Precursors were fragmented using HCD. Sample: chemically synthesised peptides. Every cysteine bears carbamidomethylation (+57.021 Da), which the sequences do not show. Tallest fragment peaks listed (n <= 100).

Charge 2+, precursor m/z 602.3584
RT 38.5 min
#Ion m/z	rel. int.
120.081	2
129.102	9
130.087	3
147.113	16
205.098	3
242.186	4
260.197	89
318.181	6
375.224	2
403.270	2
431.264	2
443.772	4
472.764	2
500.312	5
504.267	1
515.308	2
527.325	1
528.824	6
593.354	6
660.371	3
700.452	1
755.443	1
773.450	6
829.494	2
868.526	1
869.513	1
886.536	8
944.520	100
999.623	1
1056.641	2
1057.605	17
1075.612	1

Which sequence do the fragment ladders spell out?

Converting the precursor at m/z 602.3584 (2+) to neutral mass gives 1202.702 Da.

y series read C-terminus first; origin at water plus a proton (19.018):
y1 147.113: +128.095 = K
y2 260.197: +113.084 = L/I
y3 375.224: +115.027 = D
y4 504.267: +129.043 = E
y5 660.371: +156.104 = R
y6 773.450: +113.079 = L/I
y7 886.536: +113.086 = L/I
y8 999.623: +113.087 = L/I
y9 1056.641: +57.018 = G
Last y -> MH+ (whole peptide): 147.07 = F

b-ion series, N-terminus onward, starting at 1.007 (a proton):
b2 205.098: +204.091 = a gap consistent with F + G
b3 318.181: +113.083 = L/I
b4 431.264: +113.083 = L/I
b6 700.452: +269.188 = a gap consistent with L/I + R
b7 829.494: +129.042 = E
b8 944.520: +115.026 = D
b9 1057.605: +113.085 = L/I
Remaining mass between the last b ion and MH+ - H2O: 128.09 = K

The peptide FGIILREDIK is the match, with a theoretical mass of 1202.702 Da. Caveat: nothing in these steps tells L from I.

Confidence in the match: confident, 99%
Assigned peaks:
immonium F: 120.081
y1-H2O: 129.102
y1-NH3: 130.087
y1: 147.113
b2: 205.098
y2-H2O: 242.186
y2: 260.197
b3: 318.181
y3: 375.224
a4: 403.270
b4: 431.264
y7^2: 443.772
b8^2: 472.764
y8^2: 500.312
y4: 504.267
y9^2: 528.824
precursor-H2O^2: 593.354
y5: 660.371
b6: 700.452
y6-H2O: 755.443
y6: 773.450
b7: 829.494
y7-H2O: 868.526
y7-NH3: 869.513
y7: 886.536
b8: 944.520
y8: 999.623
y9: 1056.641
b9: 1057.605